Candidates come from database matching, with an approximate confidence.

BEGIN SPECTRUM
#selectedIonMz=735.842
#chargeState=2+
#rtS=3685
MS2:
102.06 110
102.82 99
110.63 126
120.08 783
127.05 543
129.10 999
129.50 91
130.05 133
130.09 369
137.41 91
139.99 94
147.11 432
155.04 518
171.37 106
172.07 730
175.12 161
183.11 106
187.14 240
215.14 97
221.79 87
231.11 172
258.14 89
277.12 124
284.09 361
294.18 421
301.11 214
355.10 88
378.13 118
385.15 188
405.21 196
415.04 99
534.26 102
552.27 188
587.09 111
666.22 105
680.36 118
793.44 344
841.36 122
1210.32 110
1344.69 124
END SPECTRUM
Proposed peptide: GNEFDDLKEEFK [99%]
Theoretical neutral mass: 1469.6674 Da | Share of listed intensity explained: 67% | Cleavages seen: 7 of 11 | Protein's organism: Priestia megaterium
What each peak is: 102.06 is Imm-E, 120.08 is Imm-F, 129.10 is y1-H2O, 130.09 is y1-NH3, 147.11 is y1, 155.04 is b2-NH3, 172.07 is b2, 258.14 is int(KE), 277.12 is int(EF), 284.09 is b3-NH3, 294.18 is y2, 301.11 is b3, 378.13 is int(FDD), 405.21 is y3-H2O, 534.26 is y4-H2O, 552.27 is y4, 680.36 is y5, 793.44 is y6

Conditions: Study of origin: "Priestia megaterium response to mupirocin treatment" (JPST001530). organism=Priestia megaterium NBRC 15308 = ATCC 14581. Sample details: strain: NBRC 15308 (ATCC 14581). The enzyme used for digestion was trypsin. These spectra were measured on Q Exactive.